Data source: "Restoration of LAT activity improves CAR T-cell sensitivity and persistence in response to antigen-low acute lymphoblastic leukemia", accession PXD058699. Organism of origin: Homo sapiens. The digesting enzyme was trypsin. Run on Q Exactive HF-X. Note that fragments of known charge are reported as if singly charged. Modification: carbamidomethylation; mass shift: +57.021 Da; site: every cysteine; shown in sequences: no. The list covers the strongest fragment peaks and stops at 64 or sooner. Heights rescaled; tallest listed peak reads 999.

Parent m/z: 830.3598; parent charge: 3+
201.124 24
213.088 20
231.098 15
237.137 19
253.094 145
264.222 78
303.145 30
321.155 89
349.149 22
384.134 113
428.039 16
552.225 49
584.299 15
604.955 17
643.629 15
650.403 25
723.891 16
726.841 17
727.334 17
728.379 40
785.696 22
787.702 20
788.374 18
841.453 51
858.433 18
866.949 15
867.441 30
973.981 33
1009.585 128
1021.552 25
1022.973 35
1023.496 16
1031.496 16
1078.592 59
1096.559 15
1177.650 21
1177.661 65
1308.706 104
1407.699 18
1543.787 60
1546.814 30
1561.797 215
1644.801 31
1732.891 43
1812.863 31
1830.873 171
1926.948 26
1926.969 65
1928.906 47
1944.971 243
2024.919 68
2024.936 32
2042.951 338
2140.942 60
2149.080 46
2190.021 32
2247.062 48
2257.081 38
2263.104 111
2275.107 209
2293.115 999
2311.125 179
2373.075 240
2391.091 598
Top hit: GSGFPDGEGS[+79.9663]SRRPT[+79.9663]LTTFFGR
Assignment confidence: about even, 40%
Lower-ranked matches: GSGFPDGEGSS[+79.9663]RRPT[+79.9663]LTTFFGR (about even, 40%); GSGFPDGEGS[+79.9663]S[+79.9663]RRPTLTTFFGR (less likely, 10%)
Too few site-determining ions to place the modification firmly.
Assignments for the first candidate:
* 321.155 = a(4)
* 349.149 = b(4)
* 728.379 = y(6)
* 841.453 = y(7)
* 1021.552 = y(9)-H3PO4
* 1177.650 = y(10)-H3PO4
* 1644.801 = y(14)-H3PO4
* 1830.873 = y(16)-H3PO4
* 2042.951 = y(18)-H3PO4
* 2140.942 = y(18)
* 2190.021 = y(19)-H3PO4
* 2247.062 = y(20)-H3PO4